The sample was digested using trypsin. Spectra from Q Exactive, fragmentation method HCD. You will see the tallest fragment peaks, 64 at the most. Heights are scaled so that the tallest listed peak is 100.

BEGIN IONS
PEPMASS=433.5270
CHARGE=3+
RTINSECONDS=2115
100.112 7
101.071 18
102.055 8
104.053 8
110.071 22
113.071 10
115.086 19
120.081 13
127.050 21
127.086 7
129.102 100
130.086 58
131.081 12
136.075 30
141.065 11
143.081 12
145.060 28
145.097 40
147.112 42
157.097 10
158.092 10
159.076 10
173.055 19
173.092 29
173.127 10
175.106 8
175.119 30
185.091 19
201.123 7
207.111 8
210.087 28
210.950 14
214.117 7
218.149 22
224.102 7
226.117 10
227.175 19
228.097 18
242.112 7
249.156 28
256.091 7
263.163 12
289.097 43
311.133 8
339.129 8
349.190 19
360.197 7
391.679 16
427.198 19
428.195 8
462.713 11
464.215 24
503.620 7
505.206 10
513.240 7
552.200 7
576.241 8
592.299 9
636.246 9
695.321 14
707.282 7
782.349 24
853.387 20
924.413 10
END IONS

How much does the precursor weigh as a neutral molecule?
It comes to 1297.559 Da, via (m/z − 1.00728) × 3.

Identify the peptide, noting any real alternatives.
#1 DGTTAASCKDMAK (secure)

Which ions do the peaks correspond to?
- y1-H2O, 129.102
- y1-NH3, 130.086
- y1, 147.112
- a2, 145.060
- y4, 464.215
- y7, 782.349
- y2, 218.149
- y8, 853.387
- y8^2, 427.198
- y3, 349.190
- b2, 173.055
- y7^2, 391.679
- y6, 695.321
- y9^2, 462.713
- imm M, 104.053
- b3-H2O, 256.091
- y4-NH3^2, 224.102
- y10^2, 513.240
- y2-NH3, 201.123

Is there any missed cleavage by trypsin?
1, after K9.